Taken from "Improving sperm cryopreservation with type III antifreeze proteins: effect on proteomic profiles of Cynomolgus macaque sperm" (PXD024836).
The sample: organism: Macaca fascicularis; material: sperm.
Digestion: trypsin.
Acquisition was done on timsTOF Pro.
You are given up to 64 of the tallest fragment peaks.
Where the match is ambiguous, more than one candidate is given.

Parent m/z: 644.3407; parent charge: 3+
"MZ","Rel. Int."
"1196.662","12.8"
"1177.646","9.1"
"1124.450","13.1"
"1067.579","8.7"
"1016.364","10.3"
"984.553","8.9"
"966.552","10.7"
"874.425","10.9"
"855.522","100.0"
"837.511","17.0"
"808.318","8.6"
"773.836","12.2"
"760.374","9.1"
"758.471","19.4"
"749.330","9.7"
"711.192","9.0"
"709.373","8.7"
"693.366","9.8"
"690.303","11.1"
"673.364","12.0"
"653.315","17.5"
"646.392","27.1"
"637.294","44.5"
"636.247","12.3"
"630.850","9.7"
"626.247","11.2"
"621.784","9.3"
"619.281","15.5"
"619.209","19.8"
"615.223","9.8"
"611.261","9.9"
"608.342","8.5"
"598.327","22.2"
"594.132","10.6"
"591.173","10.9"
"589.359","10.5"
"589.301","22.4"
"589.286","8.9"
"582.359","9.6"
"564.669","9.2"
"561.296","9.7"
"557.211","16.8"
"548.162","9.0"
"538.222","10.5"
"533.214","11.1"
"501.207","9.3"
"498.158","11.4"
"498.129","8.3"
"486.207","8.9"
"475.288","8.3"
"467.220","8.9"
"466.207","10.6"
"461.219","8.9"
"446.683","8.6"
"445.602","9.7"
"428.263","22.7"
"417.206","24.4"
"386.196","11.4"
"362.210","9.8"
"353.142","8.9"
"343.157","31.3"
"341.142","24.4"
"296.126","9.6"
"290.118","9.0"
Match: VVDGAFFPNEPLGLLSQK - 0.90
Calculated monoisotopic mass: 1930.0200 Da; Precursor mass error: -10.2 ppm; Explained intensity: 35%; Backbone bonds with an ion: 7 of 17; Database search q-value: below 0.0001; Measured neutral mass: 1930.000 Da; Order not shown by the fragments: V1-F6, P8-N9, L12-L14, S16-K18
Marked peaks: 362.210 [y3], 475.288 [y4], 758.471 [y7], 855.522 [y8], 428.263 [y8²⁺], 984.553 [y9], 598.327 [y11²⁺], 589.301 [b6], 837.511 [y8-H2O], 966.552 [y9-H2O], 1177.646 [y11-H2O], 561.296 [a6], 341.142 [internal PNE], 343.157 [internal VDGA]